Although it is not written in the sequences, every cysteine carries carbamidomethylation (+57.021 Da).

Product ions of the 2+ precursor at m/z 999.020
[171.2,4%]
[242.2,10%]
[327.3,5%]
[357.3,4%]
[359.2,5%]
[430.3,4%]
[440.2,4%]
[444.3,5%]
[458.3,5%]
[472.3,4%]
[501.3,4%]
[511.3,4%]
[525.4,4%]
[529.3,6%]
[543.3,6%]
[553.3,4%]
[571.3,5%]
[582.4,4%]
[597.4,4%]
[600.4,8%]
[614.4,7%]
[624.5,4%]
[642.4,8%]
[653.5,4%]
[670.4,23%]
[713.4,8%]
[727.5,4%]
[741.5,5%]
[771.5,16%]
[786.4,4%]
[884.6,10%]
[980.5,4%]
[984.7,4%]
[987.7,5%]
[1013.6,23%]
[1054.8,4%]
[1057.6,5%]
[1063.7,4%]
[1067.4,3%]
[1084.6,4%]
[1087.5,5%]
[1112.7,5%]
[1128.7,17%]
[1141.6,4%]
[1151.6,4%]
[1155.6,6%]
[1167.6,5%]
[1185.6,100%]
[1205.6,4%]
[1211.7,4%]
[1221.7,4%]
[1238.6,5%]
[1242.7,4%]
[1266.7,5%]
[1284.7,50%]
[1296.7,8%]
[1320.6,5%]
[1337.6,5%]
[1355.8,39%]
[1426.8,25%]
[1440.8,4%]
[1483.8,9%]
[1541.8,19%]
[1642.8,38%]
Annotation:
| m/z | ion |
|---|---|
| 171.2 | b2 |
| 242.2 | b3 |
| 327.3 | a4 |
| 444.3 | y4 |
| 543.3 | a6 |
| 553.3 | b6-18 |
| 571.3 | b6 |
| 614.4 | a7 |
| 624.5 | b7-18 |
| 642.4 | b7 |
| 653.5 | y6-17 |
| 670.4 | y6 |
| 713.4 | b8 |
| 771.5 | y7 |
| 884.6 | y8 |
| 984.7 | b11 |
| 1013.6 | y9 |
| 1128.7 | y10 |
| 1167.6 | y11-18 |
| 1185.6 | y11 |
| 1266.7 | y12-18 |
| 1284.7 | y12 |
| 1355.8 | y13 |
| 1426.8 | y14 |
| 1541.8 | y15 |
| 1642.8 | y16 |
Match: VAAITDAAVGDEITPELVGR (90%)
PTMs: none; Elemental formula: C86H145N23O31; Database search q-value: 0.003; Order not shown by the fragments: V1-A2, P15-E16, L17-R20

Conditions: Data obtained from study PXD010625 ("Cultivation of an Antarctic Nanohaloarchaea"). Experimental condition: run type: fraction series; organism: Candidatus Nanohaloarchaeum antarcticus with Halorubrum lacusprofundi (enrichment co-culture); material: cells (whole cell protein extract); extract: SDS-PAGE gel slice, in-gel trypsin digest; fraction: gel slice below 52 kDa. The proteins had been digested by trypsin. Analysis was carried out on Orbitrap Fusion Lumos. Low-resolution MS/MS; allow 0.5 m/z on fragment masses.